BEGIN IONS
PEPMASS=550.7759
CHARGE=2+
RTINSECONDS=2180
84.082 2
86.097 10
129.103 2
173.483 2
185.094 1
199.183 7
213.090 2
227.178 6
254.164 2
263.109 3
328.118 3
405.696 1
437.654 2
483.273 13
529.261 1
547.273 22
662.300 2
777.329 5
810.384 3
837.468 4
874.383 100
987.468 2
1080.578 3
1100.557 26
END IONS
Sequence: ILPDDPRQM(+15.99)
Probability correct: 99%
Elemental formula: C46H77N13O16S
Explained intensity: 92%
From protein: Protein Churchill (CHURC1, Q8WUH1)
Position in protein: 100-108
Protein's organism: Homo sapiens
Measured neutral mass: 1099.537 Da
Labelled peaks:
y4 547.273
y5 662.300
y6 777.329
y7 874.383
y8 987.468
b2 227.178
y4-CH4SO 483.273
y4-H2O 529.261
y7-CH4SO 810.384
a2 199.183
precursor 1100.557
int PD-CO 185.094
int PD 213.090
int PR 254.164
int PDD 328.118
imm L/I 86.097

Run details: Source organism: Homo sapiens. Sample conditions: run type: fraction series; strain: SK-N-MC expressing HLA-A*02:01; material: cells; health: Ewing sarcoma; treatment: untreated; extract: HLA class I peptides (bb7.2 immunoprecipitation); fraction: 5. Digestion enzyme: none used. Spectra were acquired on Orbitrap Fusion.